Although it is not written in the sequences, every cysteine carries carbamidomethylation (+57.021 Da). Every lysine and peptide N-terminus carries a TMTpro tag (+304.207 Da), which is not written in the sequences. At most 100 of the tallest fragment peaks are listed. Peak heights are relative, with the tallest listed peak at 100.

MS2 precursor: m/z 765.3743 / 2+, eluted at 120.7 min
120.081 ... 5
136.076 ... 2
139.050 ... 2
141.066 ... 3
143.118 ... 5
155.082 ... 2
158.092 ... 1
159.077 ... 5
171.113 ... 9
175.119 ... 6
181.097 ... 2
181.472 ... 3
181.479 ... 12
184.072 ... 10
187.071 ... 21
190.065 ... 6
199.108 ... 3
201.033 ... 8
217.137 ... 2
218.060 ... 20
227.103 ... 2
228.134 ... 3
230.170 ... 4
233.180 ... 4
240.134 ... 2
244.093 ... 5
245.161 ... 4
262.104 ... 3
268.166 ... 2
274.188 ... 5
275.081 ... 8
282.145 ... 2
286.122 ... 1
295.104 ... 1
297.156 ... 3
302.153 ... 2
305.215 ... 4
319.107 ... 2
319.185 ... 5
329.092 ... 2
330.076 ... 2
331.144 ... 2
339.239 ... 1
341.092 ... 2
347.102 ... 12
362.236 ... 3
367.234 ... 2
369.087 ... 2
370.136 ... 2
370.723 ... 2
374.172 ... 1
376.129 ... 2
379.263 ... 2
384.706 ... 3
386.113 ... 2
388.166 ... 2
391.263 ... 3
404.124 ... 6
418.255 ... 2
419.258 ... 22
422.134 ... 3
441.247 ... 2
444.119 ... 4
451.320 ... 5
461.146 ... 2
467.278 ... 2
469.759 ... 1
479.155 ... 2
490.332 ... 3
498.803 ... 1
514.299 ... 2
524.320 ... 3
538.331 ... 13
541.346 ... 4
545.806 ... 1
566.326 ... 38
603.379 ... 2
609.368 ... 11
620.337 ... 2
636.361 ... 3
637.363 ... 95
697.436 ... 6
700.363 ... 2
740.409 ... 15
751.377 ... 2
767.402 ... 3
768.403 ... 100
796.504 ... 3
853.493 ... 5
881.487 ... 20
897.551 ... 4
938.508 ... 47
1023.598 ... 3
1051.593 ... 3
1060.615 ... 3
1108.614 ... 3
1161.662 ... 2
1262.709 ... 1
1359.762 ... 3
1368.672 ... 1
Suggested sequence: NFAMIGLGCGEG
Probability: 99%
Mods: only the fixed ones
Error: +0.1 ppm
Cleavage: one end was not made by the enzyme
Residues whose order the peaks leave open: G10-G12
Labelled peaks: b4 (768.403); b3 (637.363); b6 (938.508); b2 (566.326); b1 (419.258); y2-H2O (187.071); b5 (881.487); int GC (218.060); a4 (740.409); a2 (538.331); int CGE (347.102); a3 (609.368); int IG (171.113); int GCG (275.081); int GC-CO (190.065); y4-H2O (404.124); int IG-CO (143.118); a5 (853.493); y3-H2O (244.093); immonium F (120.081); whole tag (305.215); b8 (1108.614); b7 (1051.593); y4 (422.134); int GLG (228.134); y3 (262.104); a7 (1023.598); a1 (391.263); int CGE-H2O (329.092); b4-NH3 (751.377); int MIG (302.153); b3-NH3 (620.337); int LGC (331.144); int GLGC (388.166); y5 (479.155); y5-H2O (461.146)

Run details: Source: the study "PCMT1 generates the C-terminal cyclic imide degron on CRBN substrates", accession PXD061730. The study's record names Homo sapiens and Mus musculus. Sample conditions: run type: fraction series; material: hippocampus; tmt channels: wild type and Crbn knockout mice (4 each); fraction: 7. Digestion protease: trypsin. Note that the data were acquired on Orbitrap Eclipse with HCD fragmentation.